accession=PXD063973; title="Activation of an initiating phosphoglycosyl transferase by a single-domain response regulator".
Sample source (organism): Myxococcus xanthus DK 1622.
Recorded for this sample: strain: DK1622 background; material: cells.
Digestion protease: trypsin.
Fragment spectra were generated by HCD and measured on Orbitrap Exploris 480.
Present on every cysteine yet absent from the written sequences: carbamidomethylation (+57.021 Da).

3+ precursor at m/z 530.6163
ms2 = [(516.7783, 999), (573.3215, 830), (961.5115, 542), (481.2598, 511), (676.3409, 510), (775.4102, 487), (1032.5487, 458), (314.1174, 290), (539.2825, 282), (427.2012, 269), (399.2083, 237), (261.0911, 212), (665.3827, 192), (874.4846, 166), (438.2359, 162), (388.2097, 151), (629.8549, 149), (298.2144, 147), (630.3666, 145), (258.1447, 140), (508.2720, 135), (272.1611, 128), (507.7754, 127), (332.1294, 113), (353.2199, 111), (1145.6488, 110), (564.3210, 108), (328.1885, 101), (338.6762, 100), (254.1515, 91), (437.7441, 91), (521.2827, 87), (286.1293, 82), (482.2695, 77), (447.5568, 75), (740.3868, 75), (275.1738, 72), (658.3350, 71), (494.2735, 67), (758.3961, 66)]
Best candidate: EMALLASVVHTYQK
Confidence: high, 99%
Modifications: none; Elemental formula: C71H116N18O21S; Calculated monoisotopic mass: 1588.8283 Da; Precursor error: -0.8 ppm; Cleavages seen: 11 of 13; Protein: Propionyl-CoA carboxylase, alpha subunit (pccA, Q1DDA2); Species: Myxococcus xanthus; Cleavage: one end was not made by the enzyme
Ion assignments:
| m/z | ion |
|---|---|
| 254.1515 | int(LAS-H2O) |
| 258.1447 | y2-NH3 |
| 261.0911 | b2 |
| 272.1611 | int(LAS) |
| 275.1738 | y2 |
| 298.2144 | int(ALL) |
| 314.1174 | b3-H2O |
| 332.1294 | b3 |
| 338.6762 | y5++ |
| 388.2097 | y6++ |
| 427.2012 | b4-H2O |
| 437.7441 | y7++ |
| 438.2359 | y3 |
| 481.2598 | y8++ |
| 507.7754 | y9-H2O++ |
| 508.2720 | y9-NH3++ |
| 516.7783 | y9++ |
| 539.2825 | y4 |
| 564.3210 | y10-H2O++ |
| 573.3215 | y10++ |
| 629.8549 | y11++ |
| 658.3350 | b12++ |
| 665.3827 | y12++ |
| 676.3409 | y5 |
| 775.4102 | y6 |
| 874.4846 | y7 |
| 961.5115 | y8 |
| 1032.5487 | y9 |